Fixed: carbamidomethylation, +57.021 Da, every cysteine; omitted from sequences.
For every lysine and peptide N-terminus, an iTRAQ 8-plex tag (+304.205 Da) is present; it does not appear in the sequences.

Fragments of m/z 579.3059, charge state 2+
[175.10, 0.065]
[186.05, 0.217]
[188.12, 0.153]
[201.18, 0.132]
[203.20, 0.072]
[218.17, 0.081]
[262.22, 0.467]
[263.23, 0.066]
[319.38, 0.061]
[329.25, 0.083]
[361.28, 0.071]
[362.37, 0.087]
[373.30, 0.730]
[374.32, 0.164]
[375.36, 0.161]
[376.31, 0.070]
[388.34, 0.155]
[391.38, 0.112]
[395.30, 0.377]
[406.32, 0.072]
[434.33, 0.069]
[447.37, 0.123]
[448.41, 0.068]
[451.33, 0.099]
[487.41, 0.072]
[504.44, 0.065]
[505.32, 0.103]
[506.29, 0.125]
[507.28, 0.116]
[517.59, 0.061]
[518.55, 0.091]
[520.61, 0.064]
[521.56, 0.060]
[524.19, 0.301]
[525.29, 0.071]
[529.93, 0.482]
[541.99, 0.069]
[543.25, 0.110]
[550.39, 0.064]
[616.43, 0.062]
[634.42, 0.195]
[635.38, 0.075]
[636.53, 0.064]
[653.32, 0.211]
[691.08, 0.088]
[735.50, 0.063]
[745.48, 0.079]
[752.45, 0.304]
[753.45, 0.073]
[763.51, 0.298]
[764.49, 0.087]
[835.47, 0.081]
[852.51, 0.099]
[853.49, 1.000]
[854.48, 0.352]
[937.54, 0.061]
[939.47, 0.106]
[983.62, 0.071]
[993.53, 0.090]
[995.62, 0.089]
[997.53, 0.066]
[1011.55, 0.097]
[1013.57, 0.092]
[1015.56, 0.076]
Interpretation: TVEEYGR, probability 95%
PTMs: only the fixed ones | Formula: C43[13C]7H80N13[15N]O17 | Monoisotopic mass: 1156.6031 Da | Precursor error: -5.1 ppm | Intensity explained: 27% | Neutral mass: 1156.597 Da
Peak annotations: 395.30: y(3) | 752.45: y(6) | 524.19: y(4) | 763.51: b(4) | 653.32: y(5) | 634.42: b(3) | 506.29: y(4)-H2O | 505.32: b(2) | 764.49: b(4) isotope | 745.48: b(4)-H2O | 753.45: y(6) isotope | 487.41: b(2)-H2O | 406.32: b(1) | 525.29: y(4) isotope | 983.62: b(6) | 175.10: y(1) | 616.43: b(3)-H2O

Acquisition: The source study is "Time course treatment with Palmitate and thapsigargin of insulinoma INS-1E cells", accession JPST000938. The sample is from Rattus rattus. Sample conditions: material: INS-1E insulinoma cells; strain: INS-1E. Enzyme: trypsin. Fragmentation by CID; spectra measured on LTQ Orbitrap Velos. Expect fragment mass errors of up to 0.5 m/z.